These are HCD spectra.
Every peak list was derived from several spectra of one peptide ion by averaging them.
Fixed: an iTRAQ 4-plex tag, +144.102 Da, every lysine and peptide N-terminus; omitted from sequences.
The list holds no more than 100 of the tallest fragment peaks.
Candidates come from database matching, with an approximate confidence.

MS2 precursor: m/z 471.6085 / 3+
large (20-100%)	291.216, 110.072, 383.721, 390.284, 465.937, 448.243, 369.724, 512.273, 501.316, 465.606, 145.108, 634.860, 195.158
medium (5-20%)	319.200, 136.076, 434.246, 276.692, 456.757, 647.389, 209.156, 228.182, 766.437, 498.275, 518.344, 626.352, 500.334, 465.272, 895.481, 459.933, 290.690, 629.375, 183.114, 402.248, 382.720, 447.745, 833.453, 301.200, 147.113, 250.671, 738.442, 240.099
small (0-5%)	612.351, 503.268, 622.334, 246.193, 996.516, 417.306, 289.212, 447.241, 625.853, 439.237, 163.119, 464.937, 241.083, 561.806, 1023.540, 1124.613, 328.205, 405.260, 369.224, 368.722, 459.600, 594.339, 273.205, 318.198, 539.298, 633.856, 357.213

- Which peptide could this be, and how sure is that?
  KYGEEQVK (very strong, 99%)

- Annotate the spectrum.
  [(291.216, "y1"), (390.284, "y2"), (518.344, "y3"), (647.389, "y4"), (833.453, "y6"), (996.516, "y7"), (417.306, "b1"), (209.156, "b1²⁺"), (290.690, "b2²⁺"), (319.200, "b3²⁺"), (766.437, "b4"), (383.721, "b4²⁺"), (895.481, "b5"), (448.243, "b5²⁺"), (1023.540, "b6"), (512.273, "b6²⁺"), (561.806, "b7²⁺"), (273.205, "y1-H2O"), (500.334, "y3-H2O"), (501.316, "y3-NH3"), (629.375, "y4-H2O"), (439.237, "b5-H2O²⁺"), (503.268, "b6-H2O²⁺"), (738.442, "a4"), (465.606, "parent-H2O³⁺"), (465.937, "parent-NH3³⁺"), (136.076, "Imm-Y"), (145.108, "whole tag")]